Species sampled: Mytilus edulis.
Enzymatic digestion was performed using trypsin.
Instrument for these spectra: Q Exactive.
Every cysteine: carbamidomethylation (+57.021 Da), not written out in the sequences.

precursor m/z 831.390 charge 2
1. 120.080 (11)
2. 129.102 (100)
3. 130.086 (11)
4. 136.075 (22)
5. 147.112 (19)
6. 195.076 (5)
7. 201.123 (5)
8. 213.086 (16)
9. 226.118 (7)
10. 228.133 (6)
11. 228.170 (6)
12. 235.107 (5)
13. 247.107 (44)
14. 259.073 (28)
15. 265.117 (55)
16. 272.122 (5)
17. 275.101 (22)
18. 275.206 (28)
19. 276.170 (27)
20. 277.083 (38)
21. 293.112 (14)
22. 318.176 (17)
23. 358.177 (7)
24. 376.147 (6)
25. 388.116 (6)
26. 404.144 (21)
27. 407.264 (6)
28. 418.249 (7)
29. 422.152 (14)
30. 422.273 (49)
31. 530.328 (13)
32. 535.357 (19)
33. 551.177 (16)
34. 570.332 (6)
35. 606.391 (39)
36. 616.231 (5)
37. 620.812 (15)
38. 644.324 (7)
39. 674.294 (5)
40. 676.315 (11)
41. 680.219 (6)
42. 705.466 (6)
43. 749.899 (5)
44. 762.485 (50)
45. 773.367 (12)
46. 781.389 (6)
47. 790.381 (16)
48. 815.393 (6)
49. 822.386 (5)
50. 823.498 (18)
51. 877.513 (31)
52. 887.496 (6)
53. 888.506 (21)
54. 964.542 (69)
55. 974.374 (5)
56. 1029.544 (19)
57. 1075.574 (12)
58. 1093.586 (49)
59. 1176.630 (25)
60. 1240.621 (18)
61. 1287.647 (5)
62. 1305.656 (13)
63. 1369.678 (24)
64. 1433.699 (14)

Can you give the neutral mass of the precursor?
Applying (m/z − 1.00728) × 2 yields 1660.765 Da.

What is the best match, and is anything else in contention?
EYEM[Oxidation]ESDGVALFKK
Estimated confidence: 99%
Runners-up: none

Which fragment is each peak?
129.102 y1-H2O+; 964.542 y9+; 265.117 a2+; 762.485 y7+; 1093.586 y10+; 422.273 y3+; 606.391 y5+; 277.083 internal EM[Oxidation]; 877.513 y8+; 259.073 internal EM[Oxidation]-H2O; 275.206 y2+; 276.170 internal FK; 1369.678 y12+; 275.101 b2-H2O+; 136.075 immonium Y; 404.144 b3-H2O+; 147.112 y1+; 535.357 y4+; 1240.621 y11+; 551.177 b4-H2O+; 620.812 y11++; 422.152 b3+; 293.112 b2+; 1305.656 y12-CH4SO+; 1075.574 y10-H2O+; 120.080 immonium F; 130.086 y1-NH3+; 705.466 y6+; 680.219 b5-H2O+; 228.133 internal GVA; 272.122 internal DGV; 822.386 precursor-H2O++
Probable second peptide in the scan: VKDTDDVPM[Oxidation]ILVGNK/2 at m/z 830.43, with 228.170 b2+; 318.176 y3+; 530.328 y5+; 674.294 b6+; 773.367 b7+; 887.496 y8+